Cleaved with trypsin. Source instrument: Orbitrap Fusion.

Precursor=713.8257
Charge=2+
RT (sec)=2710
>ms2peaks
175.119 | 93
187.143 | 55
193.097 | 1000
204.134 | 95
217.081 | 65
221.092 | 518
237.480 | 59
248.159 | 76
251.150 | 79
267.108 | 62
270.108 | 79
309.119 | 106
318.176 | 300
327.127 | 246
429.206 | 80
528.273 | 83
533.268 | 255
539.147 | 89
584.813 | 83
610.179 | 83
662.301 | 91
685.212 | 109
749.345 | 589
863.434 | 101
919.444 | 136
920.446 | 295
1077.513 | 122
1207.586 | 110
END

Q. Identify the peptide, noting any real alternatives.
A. GYEGTGLSESQNGK
Probability correct: 99%
Also possible: none in contention

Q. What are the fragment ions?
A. 193.10: a2; 749.35: y7; 221.09: b2; 318.18: y3; 533.27: y5; 919.44: y9; 1077.51: y11; 204.13: y2; 662.30: y6; 429.21: y4-17; 217.08: int(SE)

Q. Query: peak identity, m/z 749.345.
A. The peak at m/z 749.345 belongs to y7, i.e. the last 7 residues (SESQNGK), charge 1+.

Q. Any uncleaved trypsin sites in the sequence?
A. Missed cleavages: none.

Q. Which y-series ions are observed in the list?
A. y2, y3, y5, y6, y7, y9 and y11.